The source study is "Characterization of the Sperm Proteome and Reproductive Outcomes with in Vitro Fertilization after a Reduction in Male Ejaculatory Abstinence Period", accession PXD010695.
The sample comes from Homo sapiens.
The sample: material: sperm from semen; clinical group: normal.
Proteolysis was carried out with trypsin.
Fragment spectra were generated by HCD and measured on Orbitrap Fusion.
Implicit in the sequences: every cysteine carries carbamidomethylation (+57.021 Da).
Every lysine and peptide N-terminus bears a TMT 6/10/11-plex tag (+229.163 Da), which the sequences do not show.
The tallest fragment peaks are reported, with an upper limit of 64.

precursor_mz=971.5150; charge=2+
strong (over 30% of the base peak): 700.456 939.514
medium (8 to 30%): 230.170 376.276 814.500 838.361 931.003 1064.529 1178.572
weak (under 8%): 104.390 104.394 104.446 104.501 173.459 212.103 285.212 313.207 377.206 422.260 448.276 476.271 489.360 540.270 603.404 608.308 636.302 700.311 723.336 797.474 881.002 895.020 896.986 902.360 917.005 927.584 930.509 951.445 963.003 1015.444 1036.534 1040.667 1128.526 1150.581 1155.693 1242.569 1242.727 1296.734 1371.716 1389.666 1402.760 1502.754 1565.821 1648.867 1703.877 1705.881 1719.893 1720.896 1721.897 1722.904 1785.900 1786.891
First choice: M[Oxidation]YCSDLLNPNLK
Confidence: near certain, 99%
Monoisotopic mass: 1941.0106 Da | Explained intensity: 78% | Cleavages seen: 11 of 11 | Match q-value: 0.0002 | Protein match: Sperm acrosome membrane-associated protein 3 (SPACA3, Q8IXA5) | Position in protein: 164-175 | Taxon: Homo sapiens | Neutral mass: 1941.015 Da
Ion assignments:
ion	m/z
whole tag	230.170
y1	376.276
b1	377.206
b2-CH4SO	476.271
y2	489.360
b2	540.270
y3	603.404
b3-CH4SO	636.302
y4	700.456
b4-CH4SO	723.336
y5-NH3	797.474
y5	814.500
b5-CH4SO	838.361
b5	902.360
y6	927.584
p-CH4SO++	939.514
b6-CH4SO	951.445
p-NH3++	963.003
b6	1015.444
y7	1040.667
b7-CH4SO	1064.529
b7	1128.526
y8	1155.693
b8-CH4SO	1178.572
b8	1242.569
y9	1242.727
b10-CH4SO	1389.666
y10	1402.760
b11-CH4SO	1502.754
y11	1565.821